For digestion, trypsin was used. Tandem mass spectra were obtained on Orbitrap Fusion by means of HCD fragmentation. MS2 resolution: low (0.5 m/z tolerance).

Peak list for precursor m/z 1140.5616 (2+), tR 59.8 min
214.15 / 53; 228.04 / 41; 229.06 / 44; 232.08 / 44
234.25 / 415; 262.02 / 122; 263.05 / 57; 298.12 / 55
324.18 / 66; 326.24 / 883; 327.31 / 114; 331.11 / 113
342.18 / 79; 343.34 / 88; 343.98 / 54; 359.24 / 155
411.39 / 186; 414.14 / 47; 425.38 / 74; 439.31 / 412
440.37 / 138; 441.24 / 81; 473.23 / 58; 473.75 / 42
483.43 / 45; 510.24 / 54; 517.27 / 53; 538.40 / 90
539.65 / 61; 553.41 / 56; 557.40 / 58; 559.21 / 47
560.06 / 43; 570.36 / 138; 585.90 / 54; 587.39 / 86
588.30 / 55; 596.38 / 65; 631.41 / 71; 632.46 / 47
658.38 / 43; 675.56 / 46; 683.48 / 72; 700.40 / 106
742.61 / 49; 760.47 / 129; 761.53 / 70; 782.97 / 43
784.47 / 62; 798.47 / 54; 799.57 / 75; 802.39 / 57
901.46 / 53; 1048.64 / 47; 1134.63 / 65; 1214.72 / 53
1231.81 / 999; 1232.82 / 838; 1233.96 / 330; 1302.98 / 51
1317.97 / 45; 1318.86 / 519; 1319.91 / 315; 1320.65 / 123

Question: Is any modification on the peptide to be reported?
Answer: No.

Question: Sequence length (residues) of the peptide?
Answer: 21 residues long.

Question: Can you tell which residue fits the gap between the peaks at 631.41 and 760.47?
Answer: Measured gap 129.06 versus residue mass 129.04: a match to glutamate (E).

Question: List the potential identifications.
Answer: {"NFPVEIVYSPSGTEENSVVGR": "very strong"}

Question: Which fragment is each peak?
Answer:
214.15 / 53 y2-H2O; 228.04 / 41 none; 229.06 / 44 none; 232.08 / 44 y2
234.25 / 415 a2; 262.02 / 122 b2; 263.05 / 57 none; 298.12 / 55 none
324.18 / 66 none; 326.24 / 883 none; 327.31 / 114 none; 331.11 / 113 y3 or a3
342.18 / 79 b3-NH3; 343.34 / 88 none; 343.98 / 54 none; 359.24 / 155 b3
411.39 / 186 none; 414.14 / 47 none; 425.38 / 74 none; 439.31 / 412 none
440.37 / 138 none; 441.24 / 81 none; 473.23 / 58 none; 473.75 / 42 none
483.43 / 45 none; 510.24 / 54 none; 517.27 / 53 y5; 538.40 / 90 none
539.65 / 61 none; 553.41 / 56 none; 557.40 / 58 none; 559.21 / 47 none
560.06 / 43 none; 570.36 / 138 b5-NH3; 585.90 / 54 none; 587.39 / 86 b5
588.30 / 55 none; 596.38 / 65 none; 631.41 / 71 y6; 632.46 / 47 none
658.38 / 43 none; 675.56 / 46 none; 683.48 / 72 b6-NH3; 700.40 / 106 b6
742.61 / 49 y7-H2O; 760.47 / 129 y7; 761.53 / 70 y7 13C; 782.97 / 43 none
784.47 / 62 none; 798.47 / 54 none; 799.57 / 75 b7; 802.39 / 57 none
901.46 / 53 none; 1048.64 / 47 none; 1134.63 / 65 y11; 1214.72 / 53 y12-NH3
1231.81 / 999 y12; 1232.82 / 838 y12 13C; 1233.96 / 330 none; 1302.98 / 51 none
1317.97 / 45 none; 1318.86 / 519 y13; 1319.91 / 315 y13 13C; 1320.65 / 123 none

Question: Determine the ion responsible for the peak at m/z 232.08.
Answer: m/z 232.08 corresponds to y2, i.e. the last 2 residues (GR), charge 1+.

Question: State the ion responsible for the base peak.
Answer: The peak at m/z 1231.81 comes from y12, that is, the last 12 residues (PSGTEENSVVGR), charge 1+.

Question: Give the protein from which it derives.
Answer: ATP-dependent RNA helicase DEAH11, chloroplastic (At4g01020, P0CE10), residues 480 to 500 (shared; other genes: 2).